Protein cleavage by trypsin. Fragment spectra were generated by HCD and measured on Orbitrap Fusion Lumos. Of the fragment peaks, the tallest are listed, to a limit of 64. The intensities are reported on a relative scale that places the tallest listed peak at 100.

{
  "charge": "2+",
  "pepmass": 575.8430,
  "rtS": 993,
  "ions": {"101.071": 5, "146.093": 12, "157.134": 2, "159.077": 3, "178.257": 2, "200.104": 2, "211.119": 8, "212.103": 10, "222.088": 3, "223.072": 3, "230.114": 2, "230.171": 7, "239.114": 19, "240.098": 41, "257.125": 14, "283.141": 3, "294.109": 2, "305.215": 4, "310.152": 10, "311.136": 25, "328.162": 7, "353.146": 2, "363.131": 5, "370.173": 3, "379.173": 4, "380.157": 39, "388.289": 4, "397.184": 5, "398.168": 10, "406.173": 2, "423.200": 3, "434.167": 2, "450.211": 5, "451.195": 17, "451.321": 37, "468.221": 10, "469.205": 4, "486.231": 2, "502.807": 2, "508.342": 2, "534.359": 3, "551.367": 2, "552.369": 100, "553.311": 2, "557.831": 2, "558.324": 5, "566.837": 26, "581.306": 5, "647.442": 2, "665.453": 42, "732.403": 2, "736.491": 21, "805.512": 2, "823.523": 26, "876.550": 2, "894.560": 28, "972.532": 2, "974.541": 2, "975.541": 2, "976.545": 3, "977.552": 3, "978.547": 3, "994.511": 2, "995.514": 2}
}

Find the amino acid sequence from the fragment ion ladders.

The precursor is at m/z 575.8430, its charge is 2+, and its neutral mass is 1149.671 Da.

y ions, from the C-terminus, starting at water plus a proton (19.018):
y1 451.321: +432.303 = K(+304.21)
y2 552.369: +101.048 = T
y3 665.453: +113.084 = L/I
y4 736.491: +71.038 = A
y5 823.523: +87.032 = S
y6 894.560: +71.037 = A
Beyond the last y ion, up to the whole peptide (MH+): 256.12 = tentatively Q + Q

From a start of one proton (1.007), the b ions read from the N-terminal end:
b2 257.125: +256.118 = tentatively Q + Q
b3 328.162: +71.037 = A
b5 486.231: +158.069 = a gap (could be A + S, or G + T, in either order)
From the last b ion up to MH+ less water: 646.44 = a stretch that the mass alone does not identify

What the steps support is {256.118}ASALTK(tmtpro); they leave the rest open. L = Leu or Ile.

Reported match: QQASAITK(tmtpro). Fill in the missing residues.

Gap 256.118 -> QQ (256.117)
The peptide's calculated mass is 1149.668 Da.

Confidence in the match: 0.99
Fragment matches: a1 (101.071); internal AS (159.077); internal QA (200.104); internal ASA-H2O (212.103); internal ASA (230.114); b2-H2O (239.114); b2-NH3 (240.098); b2 (257.125); tag ion (305.215); b3-H2O (310.152); b3-NH3 (311.136); b3 (328.162); b4-H2O (397.184); b4-NH3 (398.168); y1 (451.321); b5-H2O (468.221); b5-NH3 (469.205); b5 (486.231); y7-H2O 2+ (502.807); y2-H2O (534.359); y2 (552.369); parent-H2O 2+ (566.837); b6-H2O (581.306); y3-H2O (647.442); y3 (665.453); y4 (736.491); y5-H2O (805.512); y5 (823.523); y6-H2O (876.550); y6 (894.560)